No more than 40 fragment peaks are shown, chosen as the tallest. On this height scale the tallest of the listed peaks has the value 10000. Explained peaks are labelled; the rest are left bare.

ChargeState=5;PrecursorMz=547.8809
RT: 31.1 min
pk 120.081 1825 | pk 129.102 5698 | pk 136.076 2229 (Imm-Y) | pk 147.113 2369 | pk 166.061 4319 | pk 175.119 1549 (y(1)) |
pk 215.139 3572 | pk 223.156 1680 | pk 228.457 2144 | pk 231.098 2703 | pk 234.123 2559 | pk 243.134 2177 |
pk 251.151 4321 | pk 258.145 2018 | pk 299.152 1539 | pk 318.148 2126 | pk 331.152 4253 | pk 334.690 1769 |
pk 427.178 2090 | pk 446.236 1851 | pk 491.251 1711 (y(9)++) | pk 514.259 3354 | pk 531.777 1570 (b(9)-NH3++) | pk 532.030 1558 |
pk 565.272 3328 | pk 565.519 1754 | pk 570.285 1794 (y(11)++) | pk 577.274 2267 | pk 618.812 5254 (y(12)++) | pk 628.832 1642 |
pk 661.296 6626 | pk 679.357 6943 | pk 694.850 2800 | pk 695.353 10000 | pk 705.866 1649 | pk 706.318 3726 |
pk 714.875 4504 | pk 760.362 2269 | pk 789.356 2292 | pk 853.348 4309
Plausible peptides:
#1 QVRDQQNLPYGVTPASPSGHSQGRR [0.60]
Neutral mass: 2734.368 Da

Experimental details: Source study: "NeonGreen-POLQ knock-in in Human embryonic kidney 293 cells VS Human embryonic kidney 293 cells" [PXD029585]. Sample source (organism): Homo sapiens. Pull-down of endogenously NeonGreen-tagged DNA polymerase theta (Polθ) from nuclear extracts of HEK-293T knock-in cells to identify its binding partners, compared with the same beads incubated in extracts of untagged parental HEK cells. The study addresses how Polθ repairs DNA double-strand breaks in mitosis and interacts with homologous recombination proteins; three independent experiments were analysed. Recorded for this sample: strain: HEK-293T; material: nuclear extract; extract: mNeonGreen-Trap immunoprecipitation. Proteins were digested with trypsin. For these measurements the instrument was Orbitrap Exploris 480 and fragmentation was done by HCD.